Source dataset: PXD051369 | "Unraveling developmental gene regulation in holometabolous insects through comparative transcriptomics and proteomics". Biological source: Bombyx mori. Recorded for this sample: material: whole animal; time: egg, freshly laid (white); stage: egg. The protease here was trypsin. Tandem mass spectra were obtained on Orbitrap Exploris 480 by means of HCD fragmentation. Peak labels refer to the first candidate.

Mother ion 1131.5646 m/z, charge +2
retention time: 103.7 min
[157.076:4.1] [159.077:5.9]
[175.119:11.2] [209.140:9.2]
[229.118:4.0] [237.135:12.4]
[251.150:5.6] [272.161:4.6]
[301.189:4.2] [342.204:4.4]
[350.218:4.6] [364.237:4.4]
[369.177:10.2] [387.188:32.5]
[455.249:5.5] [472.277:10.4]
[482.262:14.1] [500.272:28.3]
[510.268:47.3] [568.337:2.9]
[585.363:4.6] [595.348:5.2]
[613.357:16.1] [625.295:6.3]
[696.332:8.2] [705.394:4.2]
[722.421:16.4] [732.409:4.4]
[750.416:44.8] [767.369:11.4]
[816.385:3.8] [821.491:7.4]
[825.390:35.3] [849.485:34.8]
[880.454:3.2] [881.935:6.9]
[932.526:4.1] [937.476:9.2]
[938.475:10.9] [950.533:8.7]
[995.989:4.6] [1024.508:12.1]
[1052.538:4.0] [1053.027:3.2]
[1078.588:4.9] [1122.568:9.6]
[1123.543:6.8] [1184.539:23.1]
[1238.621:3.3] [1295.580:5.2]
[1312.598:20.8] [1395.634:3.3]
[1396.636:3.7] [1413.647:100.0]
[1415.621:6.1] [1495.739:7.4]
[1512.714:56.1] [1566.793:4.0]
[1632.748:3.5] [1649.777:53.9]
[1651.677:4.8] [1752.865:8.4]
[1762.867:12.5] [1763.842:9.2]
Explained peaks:
| m/z | ion |
|---|---|
| 1413.647 | y13 |
| 1512.714 | y14 |
| 1649.777 | y15 |
| 510.268 | y4 |
| 750.416 | b7 |
| 825.390 | y15^2 |
| 849.485 | b8 |
| 387.188 | b4 |
| 500.272 | b5 |
| 1184.539 | y11 |
| 1312.598 | y12 |
| 722.421 | a7 |
| 613.357 | b6 |
| 482.262 | b5-18 |
| 1762.867 | y16 |
| 237.135 | internal-HV |
| 1024.508 | y10 |
| 767.369 | y7 |
| 175.119 | y1 |
| 938.475 | y17^2 |
| 472.277 | a5 |
| 369.177 | b4-18 |
| 1122.568 | p-18^2 |
| 937.476 | y9 |
| 209.140 | internal-HV-28 |
| 950.533 | b9 |
| 1752.865 | b17 |
| 696.332 | y6 |
| 821.491 | a8 |
| 881.935 | y16^2 |
| 625.295 | y5 |
| 159.077 | b2 |
| 251.150 | internal-LH |
| 1295.580 | y12-17 |
| 595.348 | b6-18 |
| 1078.588 | b10 |
| 350.218 | internal-LHV |
| 272.161 | b3 |
| 585.363 | a6 |
| 995.989 | y18^2 |
| 364.237 | internal-LLH |
| 732.409 | b7-18 |
| 342.204 | internal-LDL |
| 932.526 | b9-18 |
| 1052.538 | y19^2 |
| 229.118 | internal-LD |
| 1566.793 | b15 |
| 816.385 | y15-18^2 |
| 1396.636 | y13-18 iso1 |
| 1632.748 | y15-17 |
| 1395.634 | y13-18 |
| 1238.621 | b11 |
| 880.454 | y8 |
Proposed peptide: SALDLLHVTQC(cam)SGLAADSFTR
ID confidence: confident
Also possible: none
PTMs: carbamidomethylation on C11
Chemical formula: C96H156N28O33S
Matched intensity: 93%
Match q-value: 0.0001